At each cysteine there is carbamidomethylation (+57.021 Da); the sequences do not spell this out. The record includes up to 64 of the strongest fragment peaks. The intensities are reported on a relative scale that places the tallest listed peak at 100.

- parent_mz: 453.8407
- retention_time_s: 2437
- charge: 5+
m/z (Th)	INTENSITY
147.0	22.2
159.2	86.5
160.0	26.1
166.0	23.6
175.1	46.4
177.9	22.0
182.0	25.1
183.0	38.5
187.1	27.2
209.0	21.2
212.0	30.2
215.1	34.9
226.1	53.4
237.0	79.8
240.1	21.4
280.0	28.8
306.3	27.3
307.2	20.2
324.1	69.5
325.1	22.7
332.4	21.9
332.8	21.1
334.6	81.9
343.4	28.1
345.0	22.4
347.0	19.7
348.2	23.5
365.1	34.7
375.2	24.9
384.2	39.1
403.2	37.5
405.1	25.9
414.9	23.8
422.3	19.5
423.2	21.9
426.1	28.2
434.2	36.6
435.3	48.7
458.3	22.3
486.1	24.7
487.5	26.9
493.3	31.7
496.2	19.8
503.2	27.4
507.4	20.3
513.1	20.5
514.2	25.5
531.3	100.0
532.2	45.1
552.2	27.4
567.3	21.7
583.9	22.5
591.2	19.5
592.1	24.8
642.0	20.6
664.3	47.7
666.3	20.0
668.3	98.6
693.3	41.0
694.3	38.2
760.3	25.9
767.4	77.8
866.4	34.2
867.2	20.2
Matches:
#1 VSVHVEHPQEASVVVHQVER - high, 99%
Modified residues: none
Bonds covered: 10 of 19
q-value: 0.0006
Measured neutral mass: 2264.167 Da
Termini: one end was not made by the enzyme
Residues whose order the peaks leave open: V1-S2, V3-H4, V5-H7, P8-Q9, E10-V13, V18-E19
Peak assignments: 175.1 is y1; 403.2 is y3; 531.3 is y4; 668.3 is y5; 334.6 is y5++; 767.4 is y6; 384.2 is y6++; 866.4 is y7; 493.3 is y13+++; 187.1 is b2; 423.2 is b4; 212.0 is b4++; 507.4 is b9++; 514.2 is y4-NH3; 159.2 is a2; 760.3 is a7; 532.2 is y4 M+1

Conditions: enzyme=trypsin. Dissociation method: HCD. MS2 resolution: low (0.5 m/z tolerance).